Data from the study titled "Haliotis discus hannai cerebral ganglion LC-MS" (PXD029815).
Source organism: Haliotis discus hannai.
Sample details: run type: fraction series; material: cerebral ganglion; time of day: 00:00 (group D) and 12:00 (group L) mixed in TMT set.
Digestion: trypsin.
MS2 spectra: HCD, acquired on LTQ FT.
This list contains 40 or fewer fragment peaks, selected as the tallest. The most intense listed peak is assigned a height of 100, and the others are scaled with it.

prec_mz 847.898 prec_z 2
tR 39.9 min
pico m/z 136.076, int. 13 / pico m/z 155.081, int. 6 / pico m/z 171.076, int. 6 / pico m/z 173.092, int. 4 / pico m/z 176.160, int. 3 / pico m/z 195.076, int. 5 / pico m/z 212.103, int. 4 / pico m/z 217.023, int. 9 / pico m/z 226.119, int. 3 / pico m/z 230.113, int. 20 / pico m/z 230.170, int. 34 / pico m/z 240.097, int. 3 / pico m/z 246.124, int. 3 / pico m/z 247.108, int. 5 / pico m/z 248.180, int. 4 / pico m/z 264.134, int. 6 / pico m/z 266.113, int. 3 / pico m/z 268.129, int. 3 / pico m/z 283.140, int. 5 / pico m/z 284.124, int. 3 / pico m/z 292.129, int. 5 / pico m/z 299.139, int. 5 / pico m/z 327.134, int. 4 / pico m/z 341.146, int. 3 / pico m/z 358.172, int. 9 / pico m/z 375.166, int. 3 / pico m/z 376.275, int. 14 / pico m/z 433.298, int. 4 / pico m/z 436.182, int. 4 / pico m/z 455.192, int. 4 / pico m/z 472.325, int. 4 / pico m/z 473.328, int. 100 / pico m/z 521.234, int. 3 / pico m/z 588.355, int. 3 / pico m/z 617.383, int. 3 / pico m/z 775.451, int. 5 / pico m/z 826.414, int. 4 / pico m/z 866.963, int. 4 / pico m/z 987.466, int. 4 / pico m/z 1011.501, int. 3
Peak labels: {"y1 +K[+229.1629]": 376.275, "y2 +P": 473.328, "y3 +D": 588.355, "y6 +YEM": 1011.501, "b2 +TQ": 230.113, "b3 +Q": 358.172, "b4 +Y": 521.234, "b2-H2O": 212.103, "b3-NH3": 341.146, "internal-QY-CO": 264.134, "internal-QY": 292.129, "internal-YY-CO": 299.139, "internal-YY": 327.134, "internal-QYY": 455.192, "immonium Y": 136.076, "whole tag": 230.170}
Top hit: TQQYYYEMDPK[+229.1629]
Confidence: 99%
PTMs: a TMT 6/10/11-plex tag on K11; Elemental formula: C74[13C]4H112N15[15N]O24S; Monoisotopic mass: 1693.7861 Da; Explained intensity: 70%; Cleavages seen: 7 of 10; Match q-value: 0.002; Neutral mass: 1693.781 Da; Order not fixed by the main ion series: T1-Q2, Y6-M8